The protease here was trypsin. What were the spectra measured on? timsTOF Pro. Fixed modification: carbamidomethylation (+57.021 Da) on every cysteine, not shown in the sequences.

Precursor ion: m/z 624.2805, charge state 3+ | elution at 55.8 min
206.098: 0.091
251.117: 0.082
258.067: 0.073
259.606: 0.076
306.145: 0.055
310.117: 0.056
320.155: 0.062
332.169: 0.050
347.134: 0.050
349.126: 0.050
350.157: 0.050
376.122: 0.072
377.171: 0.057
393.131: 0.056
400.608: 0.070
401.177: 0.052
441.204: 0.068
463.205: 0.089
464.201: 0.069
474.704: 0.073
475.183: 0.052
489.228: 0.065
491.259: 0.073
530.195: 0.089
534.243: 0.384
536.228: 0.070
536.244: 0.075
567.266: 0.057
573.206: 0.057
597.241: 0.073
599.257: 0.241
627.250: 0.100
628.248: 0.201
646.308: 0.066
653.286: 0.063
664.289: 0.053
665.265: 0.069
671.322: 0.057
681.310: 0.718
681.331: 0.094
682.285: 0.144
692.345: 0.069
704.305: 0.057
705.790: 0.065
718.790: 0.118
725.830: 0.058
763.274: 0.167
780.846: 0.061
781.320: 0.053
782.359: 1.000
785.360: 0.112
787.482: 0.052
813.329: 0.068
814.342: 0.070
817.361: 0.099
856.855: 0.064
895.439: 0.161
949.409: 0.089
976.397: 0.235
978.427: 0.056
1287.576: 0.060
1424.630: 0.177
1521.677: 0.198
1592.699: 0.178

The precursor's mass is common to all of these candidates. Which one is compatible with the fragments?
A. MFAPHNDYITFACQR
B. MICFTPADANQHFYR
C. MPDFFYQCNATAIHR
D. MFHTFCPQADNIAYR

A, which is MFAPHNDYITFACQR. Ion types: b and y; matched: 12 for A, 1 for B, 0 for C and 2 for D.

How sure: 0.99
Assignments:
- a2, 251.117
- b3, 350.157
- y3, 463.205
- int. HNDY, 530.195
- y4, 534.243
- b9-H2O++, 536.244
- int. PHNDY, 627.250
- y5-NH3, 664.289
- y5, 681.310
- y11-NH3++, 704.305
- y6, 782.359
- b7, 813.329
- y7, 895.439
- b8, 976.397
- y10, 1287.576
- y11, 1424.630
- y12, 1521.677
- y13, 1592.699